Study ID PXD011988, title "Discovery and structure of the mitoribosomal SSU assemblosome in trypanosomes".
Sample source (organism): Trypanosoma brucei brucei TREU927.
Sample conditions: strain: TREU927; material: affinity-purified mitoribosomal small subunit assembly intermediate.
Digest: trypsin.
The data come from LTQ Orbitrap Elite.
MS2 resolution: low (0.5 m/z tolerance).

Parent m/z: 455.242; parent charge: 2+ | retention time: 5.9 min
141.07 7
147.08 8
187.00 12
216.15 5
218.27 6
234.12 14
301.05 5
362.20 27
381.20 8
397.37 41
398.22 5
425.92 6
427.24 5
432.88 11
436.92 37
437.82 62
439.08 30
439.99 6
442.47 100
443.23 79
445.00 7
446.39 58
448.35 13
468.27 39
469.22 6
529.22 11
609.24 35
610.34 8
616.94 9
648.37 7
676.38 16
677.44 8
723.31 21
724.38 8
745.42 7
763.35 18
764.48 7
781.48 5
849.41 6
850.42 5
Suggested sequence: RGIDSFSK
Estimated confidence: 98%
Could also be: none found
Intensity explained: 28%; Observed mass: 908.469 Da; Order not shown by the fragments: R1-D4
Ion assignments:
147.08: y1
216.15: y2-H2O
234.12: y2
381.20: y3
446.39: precursor-H2O^2
468.27: y4
469.22: y4 isotope
529.22: b5
648.37: a6
676.38: b6
677.44: b6 isotope
745.42: b7-H2O
763.35: b7
764.48: b7 isotope